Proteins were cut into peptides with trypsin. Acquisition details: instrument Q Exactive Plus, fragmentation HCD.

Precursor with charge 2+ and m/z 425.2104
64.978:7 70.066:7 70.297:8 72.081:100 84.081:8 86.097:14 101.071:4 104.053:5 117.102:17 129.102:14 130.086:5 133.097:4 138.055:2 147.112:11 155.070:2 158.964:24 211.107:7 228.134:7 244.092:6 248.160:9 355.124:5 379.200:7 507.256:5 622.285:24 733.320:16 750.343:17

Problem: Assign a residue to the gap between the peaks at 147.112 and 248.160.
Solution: Peak-to-peak difference 101.048; matches threonine (T), residue mass 101.048.

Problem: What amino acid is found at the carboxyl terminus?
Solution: Lysine, i.e. K.

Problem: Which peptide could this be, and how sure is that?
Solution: VQDQMTK, probability 0.99

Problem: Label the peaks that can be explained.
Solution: 72.081 = imm(V); 84.081 = imm(K-NH3); 101.071 = imm(Q); 104.053 = imm(M); 129.102 = y1-H2O; 130.086 = y1-NH3; 147.112 = y1; 211.107 = b2-NH3; 228.134 = b2; 244.092 = int. QD; 248.160 = y2; 379.200 = y3; 507.256 = y4; 622.285 = y5; 733.320 = y6-NH3; 750.343 = y6